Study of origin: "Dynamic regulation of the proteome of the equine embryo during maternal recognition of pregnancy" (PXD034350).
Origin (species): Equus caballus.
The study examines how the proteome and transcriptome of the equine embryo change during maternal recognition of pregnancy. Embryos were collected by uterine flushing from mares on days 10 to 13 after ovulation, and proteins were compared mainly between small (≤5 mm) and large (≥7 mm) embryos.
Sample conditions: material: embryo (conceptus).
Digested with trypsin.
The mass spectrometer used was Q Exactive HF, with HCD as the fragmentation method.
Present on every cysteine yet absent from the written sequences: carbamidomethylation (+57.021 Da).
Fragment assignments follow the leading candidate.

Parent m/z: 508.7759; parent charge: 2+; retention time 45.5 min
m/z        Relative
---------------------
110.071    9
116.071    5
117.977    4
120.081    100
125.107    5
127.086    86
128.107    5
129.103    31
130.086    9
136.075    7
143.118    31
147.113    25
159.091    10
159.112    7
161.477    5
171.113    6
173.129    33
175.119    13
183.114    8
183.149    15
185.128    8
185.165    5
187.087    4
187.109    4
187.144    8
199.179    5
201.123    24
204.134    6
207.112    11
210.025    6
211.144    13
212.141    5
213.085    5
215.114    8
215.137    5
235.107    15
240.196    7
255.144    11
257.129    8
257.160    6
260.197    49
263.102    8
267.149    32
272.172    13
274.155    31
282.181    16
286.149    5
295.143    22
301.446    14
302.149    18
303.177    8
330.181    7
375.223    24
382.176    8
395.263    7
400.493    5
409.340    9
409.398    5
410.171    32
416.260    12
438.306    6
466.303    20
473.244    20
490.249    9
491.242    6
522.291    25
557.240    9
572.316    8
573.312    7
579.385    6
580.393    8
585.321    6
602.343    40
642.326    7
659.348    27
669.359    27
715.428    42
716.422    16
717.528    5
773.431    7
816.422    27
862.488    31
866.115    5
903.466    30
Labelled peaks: 147.113 y1, 260.197 y2, 375.223 y3, 522.291 y4, 669.359 y5, 816.422 y6, 903.466 y7, 201.123 b2, 642.326 b5, 129.103 y1-H2O, 130.086 y1-NH3, 183.114 b2-H2O, 330.181 b3-H2O, 173.129 a2, 382.176 SFF internal, 410.171 FFD internal, 557.240 FFFD internal, 120.081 imm(F)
Suggested sequence: LSFFFDLK
How sure: 99%
Mods: none; Chemical formula: C52H73N9O12; Theoretical neutral mass: 1015.5379 Da; Precursor error: -0.6 ppm; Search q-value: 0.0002; From protein: Fatty acid synthase (FASN, F7DDN1); Position in protein: 222-229; Observed mass: 1015.537 Da